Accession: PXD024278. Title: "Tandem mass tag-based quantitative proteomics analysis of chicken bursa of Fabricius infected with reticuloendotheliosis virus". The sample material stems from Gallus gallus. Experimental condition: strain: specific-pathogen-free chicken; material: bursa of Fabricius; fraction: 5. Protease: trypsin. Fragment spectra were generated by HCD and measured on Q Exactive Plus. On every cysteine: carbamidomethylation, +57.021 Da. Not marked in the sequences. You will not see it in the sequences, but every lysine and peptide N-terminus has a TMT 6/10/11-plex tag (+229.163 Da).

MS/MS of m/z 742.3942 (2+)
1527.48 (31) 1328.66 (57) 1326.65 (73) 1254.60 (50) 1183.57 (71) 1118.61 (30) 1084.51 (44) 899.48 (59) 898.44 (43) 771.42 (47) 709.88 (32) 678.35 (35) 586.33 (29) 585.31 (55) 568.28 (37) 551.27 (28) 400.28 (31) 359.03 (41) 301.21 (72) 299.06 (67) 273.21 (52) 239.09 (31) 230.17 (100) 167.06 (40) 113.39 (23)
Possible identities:
#1 AVGEGQQPGQQR [90%]
PTMs: only the fixed ones | Molecular formula: C58[13C]4H103N20[15N]O21 | Share of listed intensity explained: 54% | Bond coverage: 5 of 11 | From protein: Chromosome 6 open reading frame 132 (C6orf132, A0A8V1AGY0) | Residues: 783-794 | Neutral mass: 1482.774 Da | Residues the ladder does not order: G3-E4, G5-Q6, P8-R12
Ions assigned:
intact tag	230.17
b1	301.21
y11	1183.57
b7	899.48
y5	585.31
a1	273.21
b6	771.42
y10	1084.51
y8	898.44
y5-17	568.28
b2	400.28
b4	586.33